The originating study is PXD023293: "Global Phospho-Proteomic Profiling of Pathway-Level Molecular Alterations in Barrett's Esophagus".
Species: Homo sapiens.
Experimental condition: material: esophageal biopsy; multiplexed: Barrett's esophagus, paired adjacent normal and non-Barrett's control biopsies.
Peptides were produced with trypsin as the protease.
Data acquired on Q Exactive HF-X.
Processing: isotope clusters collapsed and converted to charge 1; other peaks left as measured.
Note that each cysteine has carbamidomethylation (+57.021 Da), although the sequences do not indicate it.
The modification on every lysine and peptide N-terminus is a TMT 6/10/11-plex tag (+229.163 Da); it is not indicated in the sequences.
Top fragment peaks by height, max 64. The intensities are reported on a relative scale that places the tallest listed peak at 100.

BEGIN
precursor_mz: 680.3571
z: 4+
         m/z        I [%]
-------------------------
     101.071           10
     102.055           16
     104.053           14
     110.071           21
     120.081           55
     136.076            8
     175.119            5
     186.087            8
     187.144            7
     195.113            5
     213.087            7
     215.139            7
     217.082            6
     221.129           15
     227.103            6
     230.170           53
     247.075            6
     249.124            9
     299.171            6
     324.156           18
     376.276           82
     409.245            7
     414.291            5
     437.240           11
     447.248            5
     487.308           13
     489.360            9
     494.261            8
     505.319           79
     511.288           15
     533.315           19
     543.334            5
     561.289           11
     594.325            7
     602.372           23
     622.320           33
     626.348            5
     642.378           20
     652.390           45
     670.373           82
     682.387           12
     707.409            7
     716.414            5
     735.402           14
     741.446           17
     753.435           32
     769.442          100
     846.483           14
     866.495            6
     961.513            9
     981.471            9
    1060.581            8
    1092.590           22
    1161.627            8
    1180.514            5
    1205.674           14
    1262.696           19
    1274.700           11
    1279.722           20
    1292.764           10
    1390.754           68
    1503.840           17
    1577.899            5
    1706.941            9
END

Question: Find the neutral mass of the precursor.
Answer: 2717.399 Da. Working: subtract the proton mass 1.00728 from the m/z, then multiply by 4.

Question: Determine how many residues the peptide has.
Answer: Length: 20 residues.

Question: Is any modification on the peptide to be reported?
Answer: No, there is none to report.

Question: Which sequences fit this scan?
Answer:
1) TTTHVPPELGQIMDSETFEK	almost certain

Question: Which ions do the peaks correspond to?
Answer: 376.276 is y1 +K | 505.319 is y2 +E | 652.390 is y3 +F | 753.435 is y4 +T | 533.315 is b3 +TTT | 670.373 is b4 +H | 769.442 is b5 +V | 866.495 is b6 +P | 1092.590 is b8 +PE | 1205.674 is b9 +L | 1262.696 is b10 +G | 1390.754 is b11 +Q | 1503.840 is b12 +I | 487.308 is y2-H2O | 642.378 is a4 | 741.446 is a5 | 186.087 is internal GQ | 195.113 is internal PP | 217.082 is internal SE | 221.129 is internal TF-CO | 227.103 is internal PE | 247.075 is internal MD | 249.124 is internal TF | 299.171 is internal LGQ | 324.156 is internal PPE | 437.240 is internal PPEL | 494.261 is internal PPELG | 622.320 is internal PPELGQ | 101.071 is imm Q | 102.055 is imm E | 104.053 is imm M | 110.071 is imm H | 120.081 is imm F | 230.170 is cleaved tag

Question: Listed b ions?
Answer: b3, b4, b5, b6, b8, b9, b10, b11 and b12.

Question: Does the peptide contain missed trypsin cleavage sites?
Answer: Zero.